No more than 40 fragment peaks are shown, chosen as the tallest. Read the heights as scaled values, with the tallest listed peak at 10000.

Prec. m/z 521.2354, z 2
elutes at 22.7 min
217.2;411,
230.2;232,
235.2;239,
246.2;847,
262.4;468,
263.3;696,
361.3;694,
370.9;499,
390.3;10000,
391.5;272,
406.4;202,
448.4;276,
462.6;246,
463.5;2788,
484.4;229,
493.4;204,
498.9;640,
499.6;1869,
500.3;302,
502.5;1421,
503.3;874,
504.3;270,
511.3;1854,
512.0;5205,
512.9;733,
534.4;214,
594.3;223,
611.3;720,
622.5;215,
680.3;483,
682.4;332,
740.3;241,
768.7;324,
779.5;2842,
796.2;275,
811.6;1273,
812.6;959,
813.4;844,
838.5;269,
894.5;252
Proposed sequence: FDPAYSDAR 0.99
Calculated monoisotopic mass: 1040.4563 Da
Error: -0.1 ppm
Share of listed intensity explained: 52%
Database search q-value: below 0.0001
Stretches of unproven order: A4-Y5, A8-R9
Marked peaks:
m/z 235.2: a2
m/z 246.2: y2
m/z 263.3: b2
m/z 361.3: y3
m/z 390.3: y7^2+
m/z 448.4: y4
m/z 512.0: precursor-H2O^2+
m/z 682.4: y6
m/z 779.5: y7
m/z 894.5: y8

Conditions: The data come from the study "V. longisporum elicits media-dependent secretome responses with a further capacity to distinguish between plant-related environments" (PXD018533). The sample was prepared from Verticillium longisporum. Sample conditions: strain: Vl43; material: culture supernatant (exoproteome); medium: simulated xylem medium; time: 4 days in test medium after 4 days pre-culture. The proteins underwent trypsin digestion. How were the spectra acquired? On LTQ Orbitrap Velos, using CID. Expect fragment mass errors of up to 0.5 m/z.